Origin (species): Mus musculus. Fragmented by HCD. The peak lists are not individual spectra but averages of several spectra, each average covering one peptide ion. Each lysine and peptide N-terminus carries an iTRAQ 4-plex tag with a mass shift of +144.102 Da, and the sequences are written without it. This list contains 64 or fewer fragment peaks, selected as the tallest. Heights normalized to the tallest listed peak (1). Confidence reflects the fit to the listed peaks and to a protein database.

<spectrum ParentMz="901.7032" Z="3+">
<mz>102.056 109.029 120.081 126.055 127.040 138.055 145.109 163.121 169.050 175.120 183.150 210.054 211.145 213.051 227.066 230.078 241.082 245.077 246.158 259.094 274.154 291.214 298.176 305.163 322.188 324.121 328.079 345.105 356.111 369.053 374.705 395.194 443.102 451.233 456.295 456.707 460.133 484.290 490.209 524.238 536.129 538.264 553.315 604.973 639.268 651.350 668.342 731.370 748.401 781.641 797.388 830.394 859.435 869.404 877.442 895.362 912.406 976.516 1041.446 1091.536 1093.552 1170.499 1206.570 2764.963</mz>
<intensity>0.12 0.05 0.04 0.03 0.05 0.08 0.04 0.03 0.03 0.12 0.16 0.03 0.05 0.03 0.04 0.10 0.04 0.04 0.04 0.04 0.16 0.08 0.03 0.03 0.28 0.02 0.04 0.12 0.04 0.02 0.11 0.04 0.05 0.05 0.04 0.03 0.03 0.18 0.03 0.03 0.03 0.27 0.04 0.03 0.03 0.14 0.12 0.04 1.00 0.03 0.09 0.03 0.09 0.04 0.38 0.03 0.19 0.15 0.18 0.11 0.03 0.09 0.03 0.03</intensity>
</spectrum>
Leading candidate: EPLS[+79.9663]DEDEEDNDDVEPISEFR
Certainty: near certain
Mods: phosphorylation on S4
Chemical formula: C106[13C]3H164N26[15N]O51P
Share of listed intensity explained: 84%
Cleavages seen: 13 of 20
Order taken from the database: P2-L3, S4-E6, D7-N11
Identified fragments: y1 (175.120) | y2 (322.188) | y3 (451.233) | y4 (538.264) | y5 (651.350) | y6 (748.401) | y6^2 (374.705) | y7 (877.442) | y8 (976.516) | y9 (1091.536) | y10 (1206.570) | b1 (274.154) | b3 (484.290) | b6 (895.362) | y2-17 (305.163) | y6-17 (731.370) | y7-18 (859.435) | b4-98 (553.315) | b5-98 (668.342) | b6-98 (797.388) | b7-98 (912.406) | b8-98 (1041.446) | b9-98 (1170.499) | a1 (246.158) | a3 (456.295) | int PL-28 (183.150) | int PL (211.145) | int DE-18 (227.066) | int DN (230.078) | int EE-18 (241.082) | int DE (245.077) | int EE (259.094) | int PIS (298.176) | int DND (345.105) | int DNDD (460.133) | immonium E (102.056) | immonium F (120.081) | tag ion (145.109)